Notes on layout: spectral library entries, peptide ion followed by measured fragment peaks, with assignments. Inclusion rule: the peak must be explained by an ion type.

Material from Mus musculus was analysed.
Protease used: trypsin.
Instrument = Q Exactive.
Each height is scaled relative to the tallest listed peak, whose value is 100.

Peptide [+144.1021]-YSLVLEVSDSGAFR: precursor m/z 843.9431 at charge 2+
101.071 12 internal GA-CO
120.081 27 imm(F)
129.066 36 internal GA
136.076 30 imm(Y)
145.108 49 tag ion
175.119 67 y1
305.160 12 y2-NH3
308.172 24 b1
377.193 14 b2-H2O
395.204 28 b2
480.294 36 a3
490.279 30 b3-H2O
508.288 54 b3
537.277 100 y5
607.358 29 b4
838.407 19 y8
967.447 25 y9
1080.530 45 y10
1179.602 27 y11
1379.716 20 y13
Confidence: 0.99

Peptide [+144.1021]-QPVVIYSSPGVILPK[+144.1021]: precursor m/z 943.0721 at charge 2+
136.076 5 imm(Y)
145.108 28 tag ion
155.082 7 internal PG
169.134 8 internal PV-CO
197.128 13 internal PV
245.172 13 a1
254.150 13 internal PGV
273.167 46 b1
291.215 28 y1
296.196 18 internal PVV
367.234 9 internal PGVI
388.267 100 y2
409.280 5 internal PVVI
441.293 6 a3
469.289 28 b3
501.352 15 y3
568.357 29 b4
681.442 15 b5
844.507 6 b6
867.576 6 y7
Confidence: 0.99

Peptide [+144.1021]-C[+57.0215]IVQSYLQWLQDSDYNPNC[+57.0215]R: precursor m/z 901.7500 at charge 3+
136.076 75 imm(Y)
145.108 22 tag ion
159.092 100 imm(W)
175.119 22 y1
212.103 12 internal NP
242.150 22 internal LQ
305.140 44 b1
390.230 12 a2
418.224 61 b2
517.292 79 b3
529.218 33 y4-NH3
546.245 77 y4
643.261 12 y5-NH3
645.351 62 b4
660.288 25 y5
714.373 63 b5-H2O
732.384 47 b5
823.352 55 y6
877.435 50 b6-H2O
895.447 27 b6
1008.531 27 b7
1025.410 32 y8
1136.589 17 b8
1140.435 22 y9
1268.496 20 y10
Confidence: 0.99

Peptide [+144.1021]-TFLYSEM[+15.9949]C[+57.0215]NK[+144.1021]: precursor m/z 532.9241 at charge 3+
102.055 16 imm(E)
120.081 10 imm(F)
136.076 48 imm(Y)
145.108 33 tag ion
246.156 11 b1
291.215 100 y1
388.231 10 y2-NH3
393.225 30 b2
405.257 35 y2
478.314 27 a3
506.309 70 b3
548.262 11 y3-NH3
565.288 43 y3
648.323 13 y4-CH4SO
669.374 23 b4
738.392 33 b5-H2O
Confidence: 0.99

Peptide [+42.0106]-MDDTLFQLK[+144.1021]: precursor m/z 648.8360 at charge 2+
104.053 12 imm(M)
120.081 16 imm(F)
145.109 7 tag ion
146.063 32 a1
174.058 45 b1
199.071 6 internal DT-H2O
203.066 11 internal DD-CO
217.082 9 internal DT
231.061 16 internal DD
276.134 13 internal FQ
289.085 19 b2
291.215 100 y1
314.098 78 internal DDT-H2O
332.109 21 internal DDT
404.112 15 b3
404.299 77 y2
487.149 40 b4-H2O
505.160 27 b4
514.348 14 y3-H2O
515.330 41 y3-NH3
532.358 21 y3
600.234 9 b5-H2O
679.426 72 y4
792.511 19 y5
893.560 6 y6
Confidence: 0.99

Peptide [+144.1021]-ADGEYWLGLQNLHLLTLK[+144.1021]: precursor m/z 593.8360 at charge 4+
110.071 14 imm(H)
136.076 61 imm(Y)
143.118 15 internal LG-CO
145.108 13 tag ion
159.092 100 imm(W)
171.113 17 internal LG
243.109 11 internal QN
251.150 10 internal LH
291.215 69 y1
299.171 11 internal GLQ
331.172 10 b2
404.299 42 y2
489.243 11 a4
505.347 34 y3
517.238 87 b4
603.873 13 y9-NH3(2+)
618.431 43 y4
652.304 25 a5
680.301 95 b5
697.436 37 y11(2+)
731.514 38 y5
838.384 18 a6
866.381 24 b6
868.574 36 y6
Confidence: 0.99